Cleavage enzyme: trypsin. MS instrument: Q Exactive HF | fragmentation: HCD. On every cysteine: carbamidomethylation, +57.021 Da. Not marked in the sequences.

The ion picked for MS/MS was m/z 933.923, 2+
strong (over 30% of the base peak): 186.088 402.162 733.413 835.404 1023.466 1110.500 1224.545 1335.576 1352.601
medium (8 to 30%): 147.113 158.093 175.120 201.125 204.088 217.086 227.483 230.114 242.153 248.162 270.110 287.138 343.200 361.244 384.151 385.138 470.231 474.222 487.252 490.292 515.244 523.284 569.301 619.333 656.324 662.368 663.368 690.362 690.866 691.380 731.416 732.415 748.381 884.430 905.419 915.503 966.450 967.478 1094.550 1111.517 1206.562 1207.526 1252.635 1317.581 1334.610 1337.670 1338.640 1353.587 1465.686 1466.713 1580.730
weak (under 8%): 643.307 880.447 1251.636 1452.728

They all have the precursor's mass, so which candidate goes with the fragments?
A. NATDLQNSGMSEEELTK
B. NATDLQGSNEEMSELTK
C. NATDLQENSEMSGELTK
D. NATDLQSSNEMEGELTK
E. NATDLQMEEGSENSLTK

A, NATDLQNSGMSEEELTK. Per candidate, the matched b and y ions number 19 for A, 14 for B, 13 for C, 13 for D and 13 for E.

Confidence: 99%
Fragment matches: 147.11 is y1, 158.09 is a2, 186.09 is b2, 248.16 is y2, 270.11 is b3-NH3, 287.14 is b3, 361.24 is y3, 384.15 is b4-H2O, 385.14 is b4-NH3, 402.16 is b4, 487.25 is a5, 490.29 is y4, 515.24 is b5, 619.33 is y5, 643.31 is b6, 748.38 is y6, 835.40 is y7, 966.45 is y8, 1023.47 is y9, 1110.50 is y10, 1207.53 is y11-NH3, 1224.55 is y11, 1334.61 is y12-H2O, 1335.58 is y12-NH3, 1352.60 is y12, 1465.69 is y13, 1580.73 is y14